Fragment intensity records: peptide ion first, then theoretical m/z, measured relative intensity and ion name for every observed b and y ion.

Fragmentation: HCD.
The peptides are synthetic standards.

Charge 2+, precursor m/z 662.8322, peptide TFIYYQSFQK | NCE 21
147.113 : 0.07 (y_1); 249.123 : 1.00 (b_2); 275.171 : 0.03 (y_2);
362.207 : 0.42 (b_3); 400.701 : 0.01 (y_6^2); 422.240 : 0.05 (y_3);
482.232 : 0.01 (y_7^2); 509.272 : 0.14 (y_4); 525.271 : 0.10 (b_4);
538.774 : 0.28 (y_8^2); 612.308 : 0.04 (y_9^2); 637.330 : 0.15 (y_5);
688.334 : 0.05 (b_5); 800.394 : 0.43 (y_6); 816.393 : 0.04 (b_6);
903.425 : 0.02 (b_7); 963.457 : 0.89 (y_7); 1050.493 : 0.01 (b_8);
1076.541 : 0.74 (y_8); 1178.552 : 0.03 (b_9); 1223.609 : 0.01 (y_9)

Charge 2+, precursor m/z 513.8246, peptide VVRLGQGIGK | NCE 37
147.113 : 0.27 (y_1); 199.144 : 0.05 (b_2); 204.134 : 0.81 (y_2);
317.218 : 0.06 (y_3); 327.208 : 0.03 (b_6^2); 355.245 : 0.12 (b_3);
355.719 : 0.04 (b_7^2); 374.240 : 0.07 (y_4); 412.261 : 0.01 (b_8^2);
414.756 : 0.01 (y_8^2); 440.772 : 0.01 (b_9^2); 464.290 : 0.03 (y_9^2);
468.329 : 0.02 (b_4); 525.351 : 0.07 (b_5); 559.320 : 0.04 (y_6);
653.409 : 0.15 (b_6); 672.404 : 0.05 (y_7); 710.431 : 1.00 (b_7);
823.515 : 0.28 (b_8); 828.505 : 0.18 (y_8); 880.536 : 0.19 (b_9);
927.573 : 0.05 (y_9)

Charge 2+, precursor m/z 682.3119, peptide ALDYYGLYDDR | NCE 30
175.119 : 0.13 (y_1); 185.128 : 0.30 (b_2); 290.146 : 0.28 (y_2);
300.155 : 0.54 (b_3); 405.173 : 0.07 (y_3); 451.206 : 0.03 (y_7^2);
463.219 : 0.09 (b_4); 568.236 : 0.23 (y_4); 626.282 : 0.01 (b_5);
681.320 : 0.11 (y_5); 683.304 : 0.02 (b_6); 738.342 : 1.00 (y_6);
901.405 : 0.79 (y_7); 1064.468 : 0.37 (y_8); 1179.495 : 0.63 (y_9)

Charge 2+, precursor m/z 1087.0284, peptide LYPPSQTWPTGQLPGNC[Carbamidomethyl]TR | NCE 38
175.119 : 0.06 (y_1); 276.167 : 0.02 (y_2); 277.155 : 0.06 (b_2);
436.197 : 0.04 (y_3); 550.240 : 0.01 (y_4); 600.793 : 0.03 (y_11^2);
607.262 : 0.03 (y_5); 693.833 : 0.03 (y_12^2); 704.314 : 0.49 (y_6);
817.398 : 0.11 (y_7); 945.457 : 0.04 (y_8); 948.955 : 0.48 (y_17^2);
1002.479 : 0.11 (y_9); 1103.526 : 0.08 (y_10); 1200.579 : 1.00 (y_11);
1386.658 : 0.14 (y_12); 1487.706 : 0.09 (y_13); 1702.797 : 0.02 (y_15);
1799.849 : 0.02 (y_16)

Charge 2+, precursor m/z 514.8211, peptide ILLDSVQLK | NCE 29
147.113 : 0.01 (y_1); 227.175 : 0.43 (b_2); 260.197 : 0.02 (y_2);
340.259 : 0.02 (b_3); 388.255 : 0.05 (y_3); 401.737 : 0.02 (y_7^2);
455.286 : 0.01 (b_4); 458.279 : 0.02 (y_8^2); 487.324 : 0.02 (y_4);
574.356 : 0.14 (y_5); 689.383 : 0.32 (y_6); 769.445 : 0.01 (b_7);
802.467 : 1.00 (y_7); 915.551 : 0.20 (y_8)

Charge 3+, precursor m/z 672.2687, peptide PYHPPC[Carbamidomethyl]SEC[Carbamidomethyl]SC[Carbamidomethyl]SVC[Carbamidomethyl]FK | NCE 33
147.113 : 0.64 (y_1); 294.181 : 0.27 (y_2); 376.663 : 0.46 (b_6^2);
398.182 : 0.91 (b_3); 400.675 : 0.21 (y_6^2); 454.212 : 0.92 (y_3);
484.700 : 0.15 (b_8^2); 553.280 : 0.34 (y_4); 640.312 : 1.00 (y_5);
752.318 : 0.36 (b_6); 800.343 : 0.78 (y_6); 809.312 : 0.71 (y_13^2);
839.350 : 0.28 (b_7); 887.375 : 0.98 (y_7); 968.393 : 0.41 (b_8);
1047.406 : 0.52 (y_8)

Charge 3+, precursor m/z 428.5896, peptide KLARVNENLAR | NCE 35
175.119 : 0.28 (y_1); 242.186 : 0.01 (b_2); 246.156 : 0.04 (y_2);
359.240 : 0.06 (y_3); 408.222 : 0.01 (y_7^2); 463.264 : 0.02 (b_8^2);
473.283 : 0.07 (y_4); 486.273 : 0.02 (y_8^2); 521.791 : 0.50 (y_9^2);
578.333 : 1.00 (y_10^2); 602.326 : 0.03 (y_5); 716.369 : 0.04 (y_6);
815.437 : 0.04 (y_7)

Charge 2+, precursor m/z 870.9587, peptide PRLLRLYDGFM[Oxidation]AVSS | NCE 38
106.050 : 0.02 (y_1); 193.082 : 0.11 (y_2); 254.161 : 0.12 (b_2);
367.245 : 0.03 (b_3); 456.793 : 0.03 (b_7^2); 480.329 : 0.02 (b_4);
514.306 : 1.00 (b_8^2); 542.817 : 0.07 (b_9^2); 616.351 : 0.13 (b_10^2);
689.869 : 0.06 (b_11^2); 725.387 : 0.03 (b_12^2); 912.578 : 0.02 (b_7);
1027.605 : 0.03 (b_8)